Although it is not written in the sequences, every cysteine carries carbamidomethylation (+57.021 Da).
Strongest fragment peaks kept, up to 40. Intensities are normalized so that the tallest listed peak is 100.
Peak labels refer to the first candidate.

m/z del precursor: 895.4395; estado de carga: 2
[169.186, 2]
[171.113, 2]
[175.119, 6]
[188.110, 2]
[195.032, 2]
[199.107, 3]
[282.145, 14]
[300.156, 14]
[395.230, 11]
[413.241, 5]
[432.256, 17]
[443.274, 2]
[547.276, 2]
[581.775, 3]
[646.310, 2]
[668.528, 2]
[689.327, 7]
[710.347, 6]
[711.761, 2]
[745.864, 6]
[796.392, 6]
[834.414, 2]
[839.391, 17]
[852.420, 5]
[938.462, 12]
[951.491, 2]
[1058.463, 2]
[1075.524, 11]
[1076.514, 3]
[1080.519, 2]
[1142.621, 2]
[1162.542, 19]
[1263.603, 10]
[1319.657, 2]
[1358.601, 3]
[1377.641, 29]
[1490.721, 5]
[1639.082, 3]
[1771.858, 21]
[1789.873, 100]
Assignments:
- y1+, 175.119
- y4+, 432.256
- y5+, 547.276
- y6+, 710.347
- y7+, 839.391
- y8+, 938.462
- y9+, 1075.524
- y10+, 1162.542
- y10++, 581.775
- y11+, 1263.603
- y12+, 1377.641
- y12++, 689.327
- y13+, 1490.721
- y13++, 745.864
- y14++, 796.392
- b2+, 199.107
- b3+, 300.156
- b4+, 413.241
- b8+, 852.420
- b9+, 951.491
- b10+, 1080.519
- b12+, 1358.601
- b3-H2O+, 282.145
- b4-H2O+, 395.230
- b8-H2O+, 834.414
- a2+, 171.113
- parent+, 1789.873
Interpretation: (+27.99)-GITINTSHVEYDSAVR
Estimated probability: 75%
Alternative assignments: something else (25%)
Observed mass: 1788.864 Da

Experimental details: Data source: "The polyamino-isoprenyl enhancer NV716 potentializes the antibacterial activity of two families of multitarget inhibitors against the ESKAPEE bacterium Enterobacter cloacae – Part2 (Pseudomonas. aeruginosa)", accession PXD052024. The sample was prepared from Pseudomonas aeruginosa BWHPSA046. Experimental condition: strain: PAO1; material: total cell lysate; extract: streptavidin enrichment of desthiobiotin-clicked proteins. Proteins were cut into peptides with trypsin. The mass spectrometer was Q Exactive Plus. The software merged each recognised isotope cluster into one peak at charge 1.